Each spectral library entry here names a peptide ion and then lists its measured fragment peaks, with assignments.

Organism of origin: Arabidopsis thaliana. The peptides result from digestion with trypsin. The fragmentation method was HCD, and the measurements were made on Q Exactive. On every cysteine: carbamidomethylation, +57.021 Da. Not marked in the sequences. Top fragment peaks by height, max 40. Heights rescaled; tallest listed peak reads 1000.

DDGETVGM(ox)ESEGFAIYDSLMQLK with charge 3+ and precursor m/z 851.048
* 1584.686 <105>
* 1512.602 <86>
* 1441.538 <202> "b14"
* 1425.556 <125>
* 1223.436 <127> "b12"
* 1197.613 <103>
* 1126.586 <108>
* 1110.590 <232> "y9"
* 1013.494 <373>
* 997.502 <711> "y8"
* 970.487 <262>
* 943.499 <200>
* 926.472 <91>
* 834.442 <330> "y7"
* 815.432 <191>
* 757.370 <109>
* 721.276 <128>
* 719.412 <183> "y6"
* 687.380 <308>
* 644.290 <167>
* 617.241 <111> "b6"
* 599.231 <163> "b6-H2O"
* 574.294 <367>
* 573.310 <131>
* 543.125 <91>
* 519.298 <115> "y4"
* 518.173 <111> "b5"
* 461.210 <556>
* 460.226 <166> "internal SLMQ"
* 404.187 <86>
* 388.256 <156> "y3"
* 312.155 <151>
* 289.162 <346>
* 288.083 <114> "b3"
* 257.125 <89>
* 231.061 <83> "b2"
* 226.248 <1000>
* 219.149 <86>
* 217.082 <104>
* 210.025 <165>
Match probability: 99%

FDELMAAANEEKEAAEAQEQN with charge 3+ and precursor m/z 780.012
* 1114.500 <337>
* 1043.466 <314>
* 972.425 <294>
* 914.425 <263>
* 910.907 <254> "b17(2+)"
* 875.384 <462> "b16(2+)"
* 843.383 <322>
* 810.864 <389> "b15(2+)"
* 778.344 <382> "b7"
* 775.845 <314> "b14(2+) M+1"
* 775.344 <297> "b14(2+)"
* 772.352 <239>
* 763.356 <308>
* 739.828 <384> "b13(2+)"
* 731.826 <251>
* 707.306 <370> "b6"
* 636.272 <395> "b5"
* 589.258 <347> "y5"
* 518.219 <258> "y4"
* 505.229 <679> "b4"
* 392.145 <1000> "b3"
* 390.162 <381> "y3"
* 373.135 <471> "y3-NH3"
* 372.152 <269> "y3-H2O"
* 358.161 <352> "internal DEL"
* 355.126 <285>
* 329.145 <238> "internal EAQ"
* 263.103 <694> "b2"
* 261.119 <936> "y2"
* 258.108 <726> "internal QE"
* 245.077 <246> "internal DE"
* 244.093 <994> "y2-NH3"
* 243.109 <859> "y2-H2O"
* 241.082 <241>
* 240.098 <511> "internal QE-H2O"
* 235.108 <266> "a2"
* 227.066 <301> "internal DE-H2O"
* 226.252 <984>
* 226.082 <250>
* 200.103 <423> "internal AQ"
Match probability: 99%